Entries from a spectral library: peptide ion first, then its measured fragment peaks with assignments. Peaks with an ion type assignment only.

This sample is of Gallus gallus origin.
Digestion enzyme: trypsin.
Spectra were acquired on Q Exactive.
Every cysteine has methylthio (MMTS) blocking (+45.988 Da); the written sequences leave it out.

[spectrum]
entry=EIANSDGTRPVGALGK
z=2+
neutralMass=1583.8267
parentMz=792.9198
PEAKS
peak 147.1129 302 <y1>
peak 197.1287 185 <PV internal>
peak 204.1344 623 <y2>
peak 215.1391 999 <a2>
peak 225.1199 138 <b2-H2O>
peak 243.1341 418 <b2>
peak 254.1487 34 <PVG internal>
peak 317.2179 261 <y3>
peak 445.2779 158 <y5>
peak 579.3115 101 <y12++>
peak 630.2675 55 <b6>
peak 636.3394 230 <y13++>
peak 641.3973 137 <y7>
peak 662.8450 87 <y14-H2O++>
peak 671.8591 583 <y14++>
peak 783.9161 629 <p-H2O++>
peak 955.5716 414 <y10>
peak 1070.5875 230 <y11>
peak 1157.6299 342 <y12>
peak 1268.6249 191 <b13>
peak 1271.6716 405 <y13>
peak 1342.7068 558 <y14>
peak 1381.6987 204 <b14>
Assignment confidence: high, 99%

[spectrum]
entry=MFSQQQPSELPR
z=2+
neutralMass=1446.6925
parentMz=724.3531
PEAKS
peak 101.0712 118 <Imm-Q>
peak 104.0535 147 <Imm-M>
peak 112.0874 14 <Imm-R-NH3>
peak 120.0810 155 <Imm-F>
peak 175.1192 157 <y1>
peak 216.0981 134 <SQ internal>
peak 235.1084 19 <FS internal>
peak 251.1214 446 <a2>
peak 255.1456 62 <y2-NH3>
peak 257.1248 102 <QQ internal>
peak 272.1716 182 <y2>
peak 279.1165 178 <b2>
peak 344.1559 83 <SQQ internal>
peak 349.6952 33 <y6++>
peak 363.1671 24 <FSQ internal>
peak 366.1470 62 <b3>
peak 385.2551 134 <y3>
peak 468.7481 28 <y8-H2O++>
peak 472.2141 31 <SQQQ internal>
peak 476.1971 33 <b4-H2O>
peak 622.2634 49 <b5>
peak 698.3835 999 <y6>
peak 809.4160 103 <y7-NH3>
peak 826.4437 239 <y7>
peak 937.4772 120 <y8-NH3>
peak 954.5001 263 <y8>
peak 1065.5306 43 <y9-NH3>
peak 1082.5591 82 <y9>
peak 1152.5625 53 <y10-NH3>
peak 1169.5898 298 <y10>
peak 1316.6501 29 <y11>
Assignment confidence: high, 99%

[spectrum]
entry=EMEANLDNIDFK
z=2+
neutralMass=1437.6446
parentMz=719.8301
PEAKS
peak 102.0555 890 <a1>
peak 104.0539 202 <Imm-M>
peak 120.0809 231 <Imm-F>
peak 228.1329 197 <NL internal>
peak 233.0972 999 <a2>
peak 261.0936 459 <b2>
peak 294.1813 754 <y2>
peak 332.1272 70 <MEA internal>
peak 343.1591 342 <NLD internal>
peak 372.1232 500 <b3-H2O>
peak 409.2084 557 <y3>
peak 414.1975 28 <ANLD internal>
peak 443.1591 126 <b4-H2O>
peak 458.1886 132 <DNID internal>
peak 461.1717 39 <b4>
peak 522.2924 166 <y4>
peak 619.3080 55 <y5-NH3>
peak 636.3363 396 <y5>
peak 670.2907 70 <b6-H2O>
peak 734.3347 87 <y6-NH3>
peak 751.3620 709 <y6>
peak 864.4463 441 <y7>
peak 961.4667 133 <y8-NH3>
peak 978.4897 521 <y8>
peak 1032.4958 81 <y9-NH3>
peak 1049.5281 417 <y9>
peak 1161.5498 93 <y10-NH3>
peak 1178.5676 318 <y10>
Assignment confidence: high, 99%